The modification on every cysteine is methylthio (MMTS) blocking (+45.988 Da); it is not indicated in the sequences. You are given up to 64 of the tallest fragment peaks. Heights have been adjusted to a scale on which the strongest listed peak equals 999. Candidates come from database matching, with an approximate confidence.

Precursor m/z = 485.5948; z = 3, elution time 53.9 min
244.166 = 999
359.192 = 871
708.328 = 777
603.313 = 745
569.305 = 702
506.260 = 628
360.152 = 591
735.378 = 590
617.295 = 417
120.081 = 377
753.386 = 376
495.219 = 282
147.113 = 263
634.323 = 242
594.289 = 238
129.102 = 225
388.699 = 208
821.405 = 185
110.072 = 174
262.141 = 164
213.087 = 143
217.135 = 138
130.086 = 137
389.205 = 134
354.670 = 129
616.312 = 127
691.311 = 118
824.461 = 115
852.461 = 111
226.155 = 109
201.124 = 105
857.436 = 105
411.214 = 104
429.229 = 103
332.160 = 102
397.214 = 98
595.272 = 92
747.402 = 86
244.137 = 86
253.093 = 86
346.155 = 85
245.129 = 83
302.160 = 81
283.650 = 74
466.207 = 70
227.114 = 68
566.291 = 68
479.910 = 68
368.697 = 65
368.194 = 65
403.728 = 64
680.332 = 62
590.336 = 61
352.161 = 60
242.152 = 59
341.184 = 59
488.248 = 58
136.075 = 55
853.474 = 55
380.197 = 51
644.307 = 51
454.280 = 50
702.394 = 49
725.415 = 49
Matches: {"SRPIDPSVPFDPK": 0.99}
Modified residues: none | Calculated monoisotopic mass: 1453.7565 Da | Bond coverage: 9 of 12 | Protein match: NADPH:adrenodoxin oxidoreductase, mitochondrial (Fdxr, P56522) | Residues: 367-379 | Taxon: Rattus norvegicus | Measured neutral mass: 1453.763 Da | Residues whose order the peaks leave open: S1-R2, P3-I4, P6-S7
Ion assignments:
244.166 = 999 = y2
359.192 = 871 = y3
708.328 = 777 = unknown
603.313 = 745 = y5
569.305 = 702 = b5
506.260 = 628 = y4
360.152 = 591 = unknown
735.378 = 590 = b7-H2O
617.295 = 417 = unknown
120.081 = 377 = F immonium
753.386 = 376 = b7
495.219 = 282 = unknown
147.113 = 263 = y1
634.323 = 242 = unknown
594.289 = 238 = unknown
129.102 = 225 = y1-H2O
388.699 = 208 = unknown
821.405 = 185 = unknown
110.072 = 174 = unknown
262.141 = 164 = unknown
213.087 = 143 = internal DP
217.135 = 138 = internal PF-CO
130.086 = 137 = y1-NH3
389.205 = 134 = unknown
354.670 = 129 = unknown
616.312 = 127 = unknown
691.311 = 118 = unknown
824.461 = 115 = a8
852.461 = 111 = b8
226.155 = 109 = y2-H2O
201.124 = 105 = unknown
857.436 = 105 = unknown
411.214 = 104 = unknown
429.229 = 103 = unknown
332.160 = 102 = unknown
397.214 = 98 = unknown
595.272 = 92 = unknown
747.402 = 86 = unknown
244.137 = 86 = b2
253.093 = 86 = unknown
346.155 = 85 = unknown
245.129 = 83 = internal PF
302.160 = 81 = y5 2+
283.650 = 74 = unknown
466.207 = 70 = unknown
227.114 = 68 = b2-NH3
566.291 = 68 = unknown
479.910 = 68 = p-NH3 3+
368.697 = 65 = unknown
368.194 = 65 = b7-H2O 2+
403.728 = 64 = unknown
680.332 = 62 = unknown
590.336 = 61 = unknown
352.161 = 60 = unknown
242.152 = 59 = unknown
341.184 = 59 = y3-H2O
488.248 = 58 = y4-H2O
136.075 = 55 = unknown
853.474 = 55 = unknown
380.197 = 51 = unknown
644.307 = 51 = unknown
454.280 = 50 = b4
702.394 = 49 = unknown
725.415 = 49 = unknown

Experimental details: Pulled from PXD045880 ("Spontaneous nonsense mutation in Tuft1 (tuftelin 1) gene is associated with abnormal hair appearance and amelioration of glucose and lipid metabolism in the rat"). The sample comes from Rattus norvegicus. Liver powder solubilised in 1% SDS, reduced with TCEP, alkylated with MMTS, SP4 cleanup, Lys-C/trypsin digestion, C18 desalting; 50 cm C18 nanoLC, 120 min gradient, Orbitrap Exploris 480 DDA with FAIMS (-40/-60 V). The peptides come from proteins digested with trypsin. Recorded with HCD fragmentation (instrument: Orbitrap Exploris 480).